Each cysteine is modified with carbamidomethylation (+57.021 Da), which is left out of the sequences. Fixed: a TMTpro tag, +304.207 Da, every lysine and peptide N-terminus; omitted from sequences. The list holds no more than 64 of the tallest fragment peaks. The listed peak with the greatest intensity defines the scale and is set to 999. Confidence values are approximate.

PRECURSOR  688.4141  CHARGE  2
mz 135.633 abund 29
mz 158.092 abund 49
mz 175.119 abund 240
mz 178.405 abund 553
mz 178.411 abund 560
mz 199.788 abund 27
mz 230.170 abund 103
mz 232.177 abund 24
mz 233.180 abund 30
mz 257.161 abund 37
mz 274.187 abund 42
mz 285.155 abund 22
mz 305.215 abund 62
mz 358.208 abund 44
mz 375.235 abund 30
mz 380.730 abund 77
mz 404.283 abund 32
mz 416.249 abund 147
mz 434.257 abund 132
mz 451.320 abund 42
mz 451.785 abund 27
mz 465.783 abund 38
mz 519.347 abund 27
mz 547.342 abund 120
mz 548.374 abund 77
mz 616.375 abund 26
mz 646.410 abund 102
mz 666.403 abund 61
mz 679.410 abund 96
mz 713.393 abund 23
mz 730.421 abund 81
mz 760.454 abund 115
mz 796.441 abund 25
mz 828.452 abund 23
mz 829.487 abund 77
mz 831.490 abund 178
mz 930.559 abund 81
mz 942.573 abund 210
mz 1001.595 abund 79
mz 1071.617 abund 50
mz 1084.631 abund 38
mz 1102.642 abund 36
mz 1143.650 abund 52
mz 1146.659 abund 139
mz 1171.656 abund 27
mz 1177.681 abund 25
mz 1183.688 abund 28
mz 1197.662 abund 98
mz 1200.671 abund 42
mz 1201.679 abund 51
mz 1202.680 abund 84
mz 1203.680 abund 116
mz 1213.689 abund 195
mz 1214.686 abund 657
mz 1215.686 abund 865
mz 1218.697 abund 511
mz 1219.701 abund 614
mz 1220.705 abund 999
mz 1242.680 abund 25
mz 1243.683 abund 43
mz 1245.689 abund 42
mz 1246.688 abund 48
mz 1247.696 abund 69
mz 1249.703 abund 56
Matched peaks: 158.092 y_1-NH3, 175.119 y_1, 257.161 y_2-NH3, 274.187 y_2, 285.155 VNA internal, 305.215 tag ion, 358.208 y_3-NH3, 375.235 y_3, 434.257 b_1, 519.347 a_2, 547.342 b_2, 616.375 y_6, 646.410 b_3, 679.410 prec-H2O^2+, 713.393 y_7-NH3, 730.421 y_7, 760.454 b_4, 829.487 y_8, 831.490 b_5, 930.559 b_6, 942.573 y_9, 1001.595 b_7, 1084.631 b_8-H2O, 1102.642 b_8
Top candidate: ELVNAVATVR
Confidence in the match: confident, 99%
Elemental formula: C54[13C]7H107N15[15N]2O18
Monoisotopic mass: 1374.8156 Da
Error: -1.4 ppm
Backbone bonds with an ion: 9 of 9
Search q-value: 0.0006
Observed mass: 1374.814 Da
Order not shown by the fragments: none

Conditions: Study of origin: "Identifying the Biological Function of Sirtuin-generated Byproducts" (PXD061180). The sample originates from Homo sapiens. Experimental condition: strain: HCT116; material: cell lysate; extract: soluble fraction after 48-58 °C heat gradient; multiplexed treatments: water control, O-acetyl-ADP-ribose, ADP-ribose, nicotinamide, NAD, AMP (1 mM each). Digested with trypsin. Instrument = Orbitrap Fusion Lumos; fragmentation = HCD.